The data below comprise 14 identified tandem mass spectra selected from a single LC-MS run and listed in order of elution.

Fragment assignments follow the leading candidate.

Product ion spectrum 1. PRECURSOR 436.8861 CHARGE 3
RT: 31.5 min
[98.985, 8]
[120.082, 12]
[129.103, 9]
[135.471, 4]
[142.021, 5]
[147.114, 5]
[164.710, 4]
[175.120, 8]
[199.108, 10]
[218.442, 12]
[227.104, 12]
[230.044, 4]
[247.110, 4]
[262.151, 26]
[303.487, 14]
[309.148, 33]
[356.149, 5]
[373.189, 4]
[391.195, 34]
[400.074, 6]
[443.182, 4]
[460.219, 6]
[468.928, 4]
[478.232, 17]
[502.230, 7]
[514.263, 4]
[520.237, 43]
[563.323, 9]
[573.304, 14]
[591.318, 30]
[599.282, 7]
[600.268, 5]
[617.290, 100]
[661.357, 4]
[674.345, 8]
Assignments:
imm. F 120.08
y1+ 175.12
int TP 199.11
int PE 227.10
y2+ 262.15
y5++ 309.15
int PEE 356.15
b3-H2O+ 373.19
b3+ 391.20
b4-H2O+ 460.22
b4+ 478.23
y4-H2O+ 502.23
y4+ 520.24
a5+ 563.32
b5-H2O+ 573.30
b5+ 591.32
y5-H2O+ 599.28
y5-NH3+ 600.27
y5+ 617.29
b6-H2O+ 674.35
Top candidate: KFDSLTPEESR
Match confidence: near certain, 99%
Modifications: none; Molecular formula: C56H89N15O21; Neutral mass: 1307.636 Da

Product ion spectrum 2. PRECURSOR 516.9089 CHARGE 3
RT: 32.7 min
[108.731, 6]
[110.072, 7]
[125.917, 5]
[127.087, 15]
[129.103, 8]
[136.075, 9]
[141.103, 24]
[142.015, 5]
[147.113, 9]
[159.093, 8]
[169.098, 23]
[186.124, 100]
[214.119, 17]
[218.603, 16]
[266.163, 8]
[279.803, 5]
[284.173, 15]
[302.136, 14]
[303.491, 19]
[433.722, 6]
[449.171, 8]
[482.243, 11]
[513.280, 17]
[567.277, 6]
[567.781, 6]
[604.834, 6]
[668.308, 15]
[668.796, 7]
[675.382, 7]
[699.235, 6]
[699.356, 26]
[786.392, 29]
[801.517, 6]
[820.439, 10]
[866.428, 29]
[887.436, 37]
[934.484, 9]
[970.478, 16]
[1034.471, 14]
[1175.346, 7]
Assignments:
imm. H 110.07
y1-H2O+ 129.10
y1+ 147.11
imm. W 159.09
a2+ 186.12
b2+ 214.12
y2-H2O+ 266.16
y2+ 284.17
int VSD 302.14
int SDVM[+15.9949] 449.17
y4+ 513.28
y9++ 567.28
y9++ 13C 567.78
y11++ 668.31
y5+ 699.36
y6+ 786.39
y7+ 887.44
y8-CH4SO+ 970.48
y8+ 1034.47
Top candidate: NVSDVM[+15.9949]TSWTQHK
Match confidence: near certain, 99%
Modifications: oxidation on M6; Molecular formula: C65H101N19O23S; Neutral mass: 1547.705 Da

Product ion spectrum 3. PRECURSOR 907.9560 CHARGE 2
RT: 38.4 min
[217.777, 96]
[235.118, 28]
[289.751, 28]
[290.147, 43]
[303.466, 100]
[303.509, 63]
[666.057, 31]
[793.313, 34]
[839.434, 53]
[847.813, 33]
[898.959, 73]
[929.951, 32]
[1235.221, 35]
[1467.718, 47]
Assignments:
b2+ 235.12
y2+ 290.15
y14++ 839.43
prec-H2O++ 898.96
y12+ 1467.72
Top candidate: HPLVEEVHQVEIDDR
Match confidence: very likely, 90%
Modifications: none; Molecular formula: C78H123N23O27; Neutral mass: 1813.897 Da

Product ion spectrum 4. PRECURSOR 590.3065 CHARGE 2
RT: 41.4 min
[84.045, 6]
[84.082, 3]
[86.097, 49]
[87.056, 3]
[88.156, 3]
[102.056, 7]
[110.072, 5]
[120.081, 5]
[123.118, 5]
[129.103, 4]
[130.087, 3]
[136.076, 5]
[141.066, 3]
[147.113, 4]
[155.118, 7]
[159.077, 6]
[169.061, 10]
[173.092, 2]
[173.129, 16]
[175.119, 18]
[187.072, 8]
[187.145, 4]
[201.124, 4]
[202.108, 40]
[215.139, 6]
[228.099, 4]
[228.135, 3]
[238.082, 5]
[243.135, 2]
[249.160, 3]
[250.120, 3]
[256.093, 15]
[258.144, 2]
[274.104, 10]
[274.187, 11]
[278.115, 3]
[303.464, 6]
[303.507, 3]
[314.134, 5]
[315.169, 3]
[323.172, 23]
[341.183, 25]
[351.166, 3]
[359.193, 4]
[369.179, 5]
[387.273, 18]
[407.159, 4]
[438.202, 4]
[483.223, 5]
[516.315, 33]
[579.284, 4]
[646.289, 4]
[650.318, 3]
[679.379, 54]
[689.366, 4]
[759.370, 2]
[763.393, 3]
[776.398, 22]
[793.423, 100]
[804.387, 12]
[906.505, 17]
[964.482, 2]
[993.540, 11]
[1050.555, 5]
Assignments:
imm. E-H2O 84.05
imm. L/I 86.10
imm. N 87.06
a1+ 102.06
imm. Y 136.08
a2+ 159.08
b2-H2O+ 169.06
int SI-CO 173.13
y1+ 175.12
b2+ 187.07
int SI 201.12
int EL-CO 215.14
int IN 228.14
int EL 243.14
int NY-CO 250.12
b3-H2O+ 256.09
int GSI 258.14
b3+ 274.10
y2+ 274.19
int NY 278.12
int SIN 315.17
b4-H2O+ 369.18
y3+ 387.27
int NYE 407.16
b5-H2O+ 483.22
y4+ 516.32
b6-H2O+ 646.29
y5+ 679.38
y6-NH3+ 776.40
y6+ 793.42
y7+ 906.51
y8+ 993.54
y9+ 1050.56
Top candidate: EGSINYELVR
Match confidence: near certain, 99%
Modifications: none; Molecular formula: C51H82N14O18; Neutral mass: 1178.598 Da

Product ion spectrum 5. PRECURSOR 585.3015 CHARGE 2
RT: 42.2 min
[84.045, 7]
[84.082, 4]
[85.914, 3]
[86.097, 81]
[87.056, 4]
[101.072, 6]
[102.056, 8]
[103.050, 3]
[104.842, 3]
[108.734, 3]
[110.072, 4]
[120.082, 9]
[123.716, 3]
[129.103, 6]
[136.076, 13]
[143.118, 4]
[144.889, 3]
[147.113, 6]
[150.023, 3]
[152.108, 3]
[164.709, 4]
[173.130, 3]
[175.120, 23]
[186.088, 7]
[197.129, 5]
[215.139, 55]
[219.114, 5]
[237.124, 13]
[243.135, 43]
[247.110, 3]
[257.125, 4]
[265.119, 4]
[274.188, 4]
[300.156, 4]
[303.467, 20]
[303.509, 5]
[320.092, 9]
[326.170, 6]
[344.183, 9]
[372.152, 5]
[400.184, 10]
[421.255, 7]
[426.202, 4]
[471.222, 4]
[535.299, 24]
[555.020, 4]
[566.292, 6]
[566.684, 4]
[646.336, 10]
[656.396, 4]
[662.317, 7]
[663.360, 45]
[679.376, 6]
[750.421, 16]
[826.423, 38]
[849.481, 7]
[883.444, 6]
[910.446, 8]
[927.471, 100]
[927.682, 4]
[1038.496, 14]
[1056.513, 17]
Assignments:
imm. E-H2O 84.05
imm. L/I 86.10
imm. N 87.06
imm. Q 101.07
imm. E 102.06
imm. F 120.08
imm. Y 136.08
y1+ 175.12
a2+ 215.14
int TY-CO 237.12
b2+ 243.14
int TY-H2O 247.11
int TY 265.12
y2+ 274.19
b3-H2O+ 326.17
b3+ 344.18
y3+ 421.26
y4+ 535.30
y5-NH3+ 646.34
y5+ 663.36
y6+ 826.42
y7-NH3+ 910.45
y7+ 927.47
y8-H2O+ 1038.50
y8+ 1056.51
Top candidate: LETYQNFVR
Match confidence: near certain, 99%
Modifications: none; Molecular formula: C53H80N14O16; Neutral mass: 1168.588 Da

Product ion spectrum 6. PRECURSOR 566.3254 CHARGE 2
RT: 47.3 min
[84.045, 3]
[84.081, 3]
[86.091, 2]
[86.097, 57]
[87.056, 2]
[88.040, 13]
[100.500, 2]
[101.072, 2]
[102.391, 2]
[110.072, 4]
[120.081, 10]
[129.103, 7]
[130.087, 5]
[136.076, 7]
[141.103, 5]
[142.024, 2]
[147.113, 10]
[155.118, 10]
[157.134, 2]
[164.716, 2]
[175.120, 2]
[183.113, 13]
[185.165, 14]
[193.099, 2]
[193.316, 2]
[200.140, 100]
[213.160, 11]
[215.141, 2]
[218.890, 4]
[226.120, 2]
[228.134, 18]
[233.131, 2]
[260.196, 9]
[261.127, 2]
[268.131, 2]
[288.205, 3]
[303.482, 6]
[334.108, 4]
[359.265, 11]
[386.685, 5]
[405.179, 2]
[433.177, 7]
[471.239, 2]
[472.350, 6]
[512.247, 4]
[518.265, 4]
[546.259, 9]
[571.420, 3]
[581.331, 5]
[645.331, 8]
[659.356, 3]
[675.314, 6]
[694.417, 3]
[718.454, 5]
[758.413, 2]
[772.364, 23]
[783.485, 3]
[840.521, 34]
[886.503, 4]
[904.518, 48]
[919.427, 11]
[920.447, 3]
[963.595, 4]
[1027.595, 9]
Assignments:
imm. E-H2O 84.05
imm. K-NH3 84.08
imm. L/I 86.10
a1+ 87.06
y1-H2O+ 129.10
y1-NH3+ 130.09
y1+ 147.11
int VL-CO 185.17
a2+ 200.14
int VL 213.16
b2+ 228.13
y2+ 260.20
b3-NH3+ 268.13
int GEM[+15.9949] 334.11
y3+ 359.27
int GEM[+15.9949]V 433.18
y4+ 472.35
y5+ 571.42
y6+ 718.45
y8-CH4SO+ 840.52
y8-H2O+ 886.50
y8+ 904.52
Top candidate: NIGEM[+15.9949]VLVLK
Match confidence: near certain, 99%
Modifications: oxidation on M5; Molecular formula: C50H90N12O15S; Neutral mass: 1130.636 Da

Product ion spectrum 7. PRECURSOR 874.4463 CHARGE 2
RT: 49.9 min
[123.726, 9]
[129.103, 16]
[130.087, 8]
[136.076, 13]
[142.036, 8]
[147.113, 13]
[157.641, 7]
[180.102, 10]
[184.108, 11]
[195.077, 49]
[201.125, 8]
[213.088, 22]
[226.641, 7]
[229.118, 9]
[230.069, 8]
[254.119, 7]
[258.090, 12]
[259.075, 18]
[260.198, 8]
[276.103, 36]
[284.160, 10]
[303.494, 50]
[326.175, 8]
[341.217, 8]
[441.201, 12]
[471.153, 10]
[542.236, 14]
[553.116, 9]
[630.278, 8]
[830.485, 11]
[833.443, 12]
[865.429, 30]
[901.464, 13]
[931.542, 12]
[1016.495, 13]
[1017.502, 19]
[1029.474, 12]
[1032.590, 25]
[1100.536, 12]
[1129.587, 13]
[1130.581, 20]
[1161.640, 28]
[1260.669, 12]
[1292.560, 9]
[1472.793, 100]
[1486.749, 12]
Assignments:
y1-H2O+ 129.10
y1-NH3+ 130.09
y1+ 147.11
int VE-CO 201.13
int PD 213.09
int VE 229.12
b2-H2O+ 258.09
b2-NH3+ 259.08
y2+ 260.20
b2+ 276.10
int PDVE 441.20
b4-NH3+ 471.15
prec-H2O++ 865.43
y9+ 931.54
y10+ 1032.59
y11+ 1161.64
y14+ 1472.79
Top candidate: QM[+15.9949]PDVETTESAVALIK
Match confidence: very likely, 90%
Modifications: oxidation on M2; Molecular formula: C74H126N18O28S; Neutral mass: 1746.878 Da

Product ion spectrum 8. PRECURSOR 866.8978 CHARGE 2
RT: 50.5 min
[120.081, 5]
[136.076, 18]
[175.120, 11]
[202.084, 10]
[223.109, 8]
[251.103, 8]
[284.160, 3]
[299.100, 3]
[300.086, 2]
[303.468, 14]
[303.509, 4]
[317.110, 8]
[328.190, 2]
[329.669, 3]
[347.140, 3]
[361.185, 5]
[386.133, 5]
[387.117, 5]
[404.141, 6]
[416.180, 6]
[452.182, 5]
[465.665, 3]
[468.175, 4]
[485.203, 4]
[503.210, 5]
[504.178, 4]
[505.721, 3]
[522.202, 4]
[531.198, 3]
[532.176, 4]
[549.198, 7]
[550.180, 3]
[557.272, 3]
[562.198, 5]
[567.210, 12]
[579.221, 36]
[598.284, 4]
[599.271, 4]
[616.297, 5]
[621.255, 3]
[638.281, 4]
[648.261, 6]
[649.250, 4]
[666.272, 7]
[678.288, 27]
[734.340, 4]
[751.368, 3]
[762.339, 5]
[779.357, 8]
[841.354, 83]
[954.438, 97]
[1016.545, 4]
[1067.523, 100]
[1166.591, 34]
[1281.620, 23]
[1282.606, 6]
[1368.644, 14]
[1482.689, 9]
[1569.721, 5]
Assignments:
imm. Y 136.08
y1+ 175.12
int SN 202.08
a2+ 223.11
b2+ 251.10
int NSD-H2O 299.10
int NSD 317.11
int DVI 328.19
b3-H2O+ 347.14
y3+ 361.19
int SNSD 404.14
int NSDV 416.18
b4+ 452.18
y4+ 522.20
b5-H2O+ 549.20
b5-NH3+ 550.18
y5-NH3+ 562.20
b5+ 567.21
y5+ 579.22
a6+ 638.28
b6-H2O+ 648.26
b6-NH3+ 649.25
b6+ 666.27
y6+ 678.29
a7+ 751.37
b7-NH3+ 762.34
b7+ 779.36
y7+ 841.35
y8+ 954.44
y9+ 1067.52
y10+ 1166.59
y11+ 1281.62
y12+ 1368.64
y13+ 1482.69
y14+ 1569.72
Top candidate: YSNSDVIIYVGC[+58.0055]GER
Match confidence: very likely, 90%
Neutral mass: 1731.781 Da

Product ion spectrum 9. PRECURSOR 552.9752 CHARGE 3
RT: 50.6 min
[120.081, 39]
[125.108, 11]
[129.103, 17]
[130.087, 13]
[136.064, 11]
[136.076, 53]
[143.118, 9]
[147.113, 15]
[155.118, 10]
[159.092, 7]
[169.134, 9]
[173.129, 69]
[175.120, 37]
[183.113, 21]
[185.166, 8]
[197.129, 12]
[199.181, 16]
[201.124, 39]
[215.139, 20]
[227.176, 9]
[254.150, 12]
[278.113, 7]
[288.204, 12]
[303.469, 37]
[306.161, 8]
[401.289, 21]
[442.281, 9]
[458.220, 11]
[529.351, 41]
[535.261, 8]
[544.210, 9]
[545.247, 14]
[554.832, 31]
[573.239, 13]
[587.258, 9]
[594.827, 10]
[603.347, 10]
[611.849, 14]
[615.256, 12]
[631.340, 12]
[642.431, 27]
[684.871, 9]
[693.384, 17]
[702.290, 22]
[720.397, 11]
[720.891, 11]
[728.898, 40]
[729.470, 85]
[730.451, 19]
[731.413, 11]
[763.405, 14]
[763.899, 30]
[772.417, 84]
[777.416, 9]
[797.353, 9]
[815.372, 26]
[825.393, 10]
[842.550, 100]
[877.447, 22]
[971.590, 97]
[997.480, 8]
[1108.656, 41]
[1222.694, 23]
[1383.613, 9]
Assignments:
imm. Y 136.08
a2+ 173.13
y1+ 175.12
b2-H2O+ 183.11
int LL-CO 199.18
b2+ 201.12
int LL 227.18
b3-H2O+ 254.15
int YN 278.11
y2+ 288.20
y3+ 401.29
y4+ 529.35
y9++ 554.83
y10-NH3++ 603.35
y10++ 611.85
y5+ 642.43
y11-NH3++ 684.87
y11++ 693.38
y12-NH3++ 720.40
y12++ 728.90
y6+ 729.47
y13-H2O++ 763.41
y13-NH3++ 763.90
y13++ 772.42
b7-H2O+ 797.35
b7+ 815.37
y7+ 842.55
y8+ 971.59
b9-H2O+ 997.48
y9+ 1108.66
y10+ 1222.69
Top candidate: LSAYNHEISLQLLR
Match confidence: near certain, 99%
Modifications: none; Molecular formula: C74H121N21O22; Neutral mass: 1655.904 Da

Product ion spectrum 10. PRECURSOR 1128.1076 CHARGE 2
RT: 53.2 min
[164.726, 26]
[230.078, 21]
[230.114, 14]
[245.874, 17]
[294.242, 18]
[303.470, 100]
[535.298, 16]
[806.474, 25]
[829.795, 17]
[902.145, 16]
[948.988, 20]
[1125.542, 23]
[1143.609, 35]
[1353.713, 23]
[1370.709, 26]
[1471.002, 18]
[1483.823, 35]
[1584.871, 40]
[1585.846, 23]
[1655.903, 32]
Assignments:
y7+ 806.47
y10+ 1143.61
y12-NH3+ 1353.71
y13+ 1483.82
y14+ 1584.87
y15+ 1655.90
Top candidate: LETQQATLQVEHAYVNALVK
Match confidence: very likely, 90%
Modifications: none; Molecular formula: C100H163N27O32; Neutral mass: 2254.201 Da

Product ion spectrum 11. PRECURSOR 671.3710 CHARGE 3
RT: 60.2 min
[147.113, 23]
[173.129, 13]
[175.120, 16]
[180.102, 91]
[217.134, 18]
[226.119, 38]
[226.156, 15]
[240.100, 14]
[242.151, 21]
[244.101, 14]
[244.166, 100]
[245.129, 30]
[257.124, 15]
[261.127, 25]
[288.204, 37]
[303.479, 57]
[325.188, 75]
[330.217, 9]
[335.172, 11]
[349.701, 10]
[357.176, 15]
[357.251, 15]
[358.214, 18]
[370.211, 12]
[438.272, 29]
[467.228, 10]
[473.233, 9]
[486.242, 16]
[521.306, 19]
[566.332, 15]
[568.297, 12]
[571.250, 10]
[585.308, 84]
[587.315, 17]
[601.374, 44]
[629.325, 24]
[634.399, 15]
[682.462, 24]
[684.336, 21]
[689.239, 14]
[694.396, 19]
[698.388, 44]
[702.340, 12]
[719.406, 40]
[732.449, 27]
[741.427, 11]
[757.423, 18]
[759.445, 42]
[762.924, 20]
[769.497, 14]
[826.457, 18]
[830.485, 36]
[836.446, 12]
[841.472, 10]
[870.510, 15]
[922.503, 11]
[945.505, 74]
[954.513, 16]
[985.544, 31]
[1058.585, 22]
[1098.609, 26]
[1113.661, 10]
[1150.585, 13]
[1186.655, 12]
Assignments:
y1+ 147.11
y2-H2O+ 226.16
y2+ 244.17
b2+ 261.13
int PQV 325.19
int QLD 357.18
y3+ 357.25
int PFI 358.21
int LQQ 370.21
int PQVL 438.27
b4+ 486.24
int PQVLQ 566.33
b5+ 585.31
y5+ 601.37
b6-CH4SO+ 634.40
int PQVLQQ 694.40
b6+ 698.39
y7-H2O+ 741.43
y7+ 759.45
b7+ 826.46
y8+ 830.49
y9+ 945.51
b8+ 954.51
y10+ 1058.59
y11+ 1186.66
Top candidate: LM[+15.9949]PQVLQQLDAGTPFIPK
Match confidence: near certain, 99%
Modifications: oxidation on M2; Molecular formula: C92H150N22O26S; Neutral mass: 2011.091 Da

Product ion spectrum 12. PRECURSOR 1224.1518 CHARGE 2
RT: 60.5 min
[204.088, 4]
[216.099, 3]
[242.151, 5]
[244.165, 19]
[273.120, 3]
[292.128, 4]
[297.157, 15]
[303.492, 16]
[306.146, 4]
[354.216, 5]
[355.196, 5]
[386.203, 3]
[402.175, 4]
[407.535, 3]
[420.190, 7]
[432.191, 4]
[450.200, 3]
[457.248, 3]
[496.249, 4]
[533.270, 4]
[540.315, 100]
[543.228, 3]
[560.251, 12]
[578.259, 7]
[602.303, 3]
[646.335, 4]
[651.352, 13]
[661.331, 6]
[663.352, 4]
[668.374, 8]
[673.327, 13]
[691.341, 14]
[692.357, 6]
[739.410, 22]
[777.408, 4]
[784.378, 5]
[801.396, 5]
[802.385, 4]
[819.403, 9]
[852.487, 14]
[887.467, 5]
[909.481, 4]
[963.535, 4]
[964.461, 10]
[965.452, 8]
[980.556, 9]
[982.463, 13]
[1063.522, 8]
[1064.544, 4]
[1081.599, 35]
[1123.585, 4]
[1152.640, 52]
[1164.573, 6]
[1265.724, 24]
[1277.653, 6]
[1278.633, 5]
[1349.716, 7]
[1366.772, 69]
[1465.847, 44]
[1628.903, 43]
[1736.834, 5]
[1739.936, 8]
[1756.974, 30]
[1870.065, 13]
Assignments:
int SQ 216.10
int QL 242.15
y2+ 244.17
int GSQ 273.12
int QY 292.13
int AQP 297.16
b3+ 306.15
y3-H2O+ 354.22
y3-NH3+ 355.20
int GSQL 386.20
int FGSQ 420.19
b5-H2O+ 432.19
b5+ 450.20
int QLQY 533.27
y5+ 540.32
b6-H2O+ 560.25
b6+ 578.26
y6-NH3+ 651.35
a7+ 663.35
y6+ 668.37
b7-H2O+ 673.33
b7+ 691.34
y7+ 739.41
b8-H2O+ 801.40
b8+ 819.40
y8+ 852.49
y9-NH3+ 963.54
b9-H2O+ 964.46
y9+ 980.56
b9+ 982.46
b10-H2O+ 1063.52
y10+ 1081.60
y11+ 1152.64
b11-H2O+ 1164.57
y12+ 1265.72
b12-H2O+ 1277.65
b12-NH3+ 1278.63
y13+ 1366.77
y14+ 1465.85
y15+ 1628.90
y16-NH3+ 1739.94
y16+ 1756.97
y17+ 1870.07
Top candidate: SAFGSQLQYVTLATQIAQPAQPK
Match confidence: near certain, 99%
Modifications: none; Molecular formula: C110H175N29O34; Neutral mass: 2446.289 Da

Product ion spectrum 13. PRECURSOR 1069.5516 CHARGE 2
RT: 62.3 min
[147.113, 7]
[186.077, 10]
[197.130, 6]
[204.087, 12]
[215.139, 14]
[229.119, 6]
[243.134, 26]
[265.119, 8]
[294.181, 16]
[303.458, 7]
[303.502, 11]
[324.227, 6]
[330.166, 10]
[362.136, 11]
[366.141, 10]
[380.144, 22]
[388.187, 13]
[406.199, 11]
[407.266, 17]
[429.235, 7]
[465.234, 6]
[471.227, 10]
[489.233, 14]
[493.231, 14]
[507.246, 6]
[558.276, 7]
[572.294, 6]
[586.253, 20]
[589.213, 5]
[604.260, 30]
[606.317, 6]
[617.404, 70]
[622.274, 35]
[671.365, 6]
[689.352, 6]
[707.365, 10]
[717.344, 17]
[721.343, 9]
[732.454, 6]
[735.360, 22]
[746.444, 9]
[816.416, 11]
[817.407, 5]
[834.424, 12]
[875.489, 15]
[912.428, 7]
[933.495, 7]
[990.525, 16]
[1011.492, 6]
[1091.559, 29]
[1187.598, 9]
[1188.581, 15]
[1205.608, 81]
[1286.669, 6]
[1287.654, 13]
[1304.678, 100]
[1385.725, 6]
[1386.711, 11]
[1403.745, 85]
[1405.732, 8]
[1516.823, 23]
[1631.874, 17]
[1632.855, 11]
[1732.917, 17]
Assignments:
y1+ 147.11
a2+ 215.14
int DI 229.12
b2+ 243.13
int YT 265.12
y2+ 294.18
int PIL 324.23
int TDI 330.17
int YTD-H2O 362.14
int YTD 380.14
b3-H2O+ 388.19
b3+ 406.20
y3+ 407.27
int TDIV 429.24
b4-H2O+ 489.23
int LYTD 493.23
b4+ 507.25
b5-H2O+ 604.26
y5+ 617.40
b5+ 622.27
a6+ 707.37
b6-H2O+ 717.34
b6+ 735.36
y6+ 746.44
b7+ 834.42
y7+ 875.49
b8+ 933.50
y8+ 990.53
y9+ 1091.56
y10-H2O+ 1187.60
y10-NH3+ 1188.58
y10+ 1205.61
y11-H2O+ 1286.67
y11-NH3+ 1287.65
y11+ 1304.68
y12-H2O+ 1385.73
y12-NH3+ 1386.71
y12+ 1403.75
y13+ 1516.82
y14+ 1631.87
y15+ 1732.92
Top candidate: ELYTDIVVNTDEEPILFK
Match confidence: near certain, 99%
Modifications: none; Molecular formula: C98H152N20O33; Neutral mass: 2137.089 Da

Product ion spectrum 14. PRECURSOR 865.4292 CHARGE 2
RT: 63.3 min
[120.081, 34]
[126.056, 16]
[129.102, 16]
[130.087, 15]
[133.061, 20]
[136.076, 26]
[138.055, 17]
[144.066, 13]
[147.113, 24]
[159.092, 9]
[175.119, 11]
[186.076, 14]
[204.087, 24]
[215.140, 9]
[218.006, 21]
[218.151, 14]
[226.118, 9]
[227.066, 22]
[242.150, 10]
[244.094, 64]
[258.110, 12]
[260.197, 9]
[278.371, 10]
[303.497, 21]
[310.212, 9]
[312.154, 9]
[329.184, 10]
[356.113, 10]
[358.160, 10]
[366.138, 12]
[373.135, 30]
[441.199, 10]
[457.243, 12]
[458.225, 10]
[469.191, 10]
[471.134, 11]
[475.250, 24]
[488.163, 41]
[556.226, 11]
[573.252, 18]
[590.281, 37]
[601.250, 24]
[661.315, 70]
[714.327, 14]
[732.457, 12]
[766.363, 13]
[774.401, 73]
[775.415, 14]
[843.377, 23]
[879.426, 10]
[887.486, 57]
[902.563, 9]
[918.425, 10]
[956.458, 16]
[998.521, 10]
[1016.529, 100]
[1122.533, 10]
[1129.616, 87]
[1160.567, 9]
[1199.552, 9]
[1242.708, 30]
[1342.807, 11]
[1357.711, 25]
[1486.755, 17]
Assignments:
y1-H2O+ 129.10
y1-NH3+ 130.09
y1+ 147.11
y2+ 218.15
b2-NH3+ 227.07
b2+ 244.09
int QE 258.11
y3-H2O+ 329.18
b3-NH3+ 356.11
int EDL 358.16
b3+ 373.14
y4-H2O+ 457.24
y4-NH3+ 458.23
b4-NH3+ 471.13
y4+ 475.25
b4+ 488.16
y5-NH3+ 573.25
y5+ 590.28
b5+ 601.25
y6+ 661.32
b6+ 714.33
y7+ 774.40
b7+ 843.38
y8+ 887.49
b8+ 956.46
y9-H2O+ 998.52
y9+ 1016.53
y10+ 1129.62
y11+ 1242.71
y12+ 1357.71
y13+ 1486.76
Top candidate: DQEDLLELLADQEAK
Match confidence: near certain, 99%
Modifications: none; Molecular formula: C73H120N18O30; Neutral mass: 1728.844 Da

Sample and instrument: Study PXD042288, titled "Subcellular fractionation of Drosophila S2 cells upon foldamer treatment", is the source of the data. Sample: Drosophila melanogaster. Cells were separated with a subcellular protein fractionation kit with an adapted MNase step, then digested by iST with SP3. Peptides were run on nanoLC C18 with a 50-min gradient and DDA on a Q Exactive HF or Orbitrap Exploris 480. Recorded for this sample: material: cultured cells; medium: Schneider's Drosophila medium; time: 48 h. The peptides come from proteins digested with trypsin. Note that the data were acquired on Q Exactive HF with HCD fragmentation.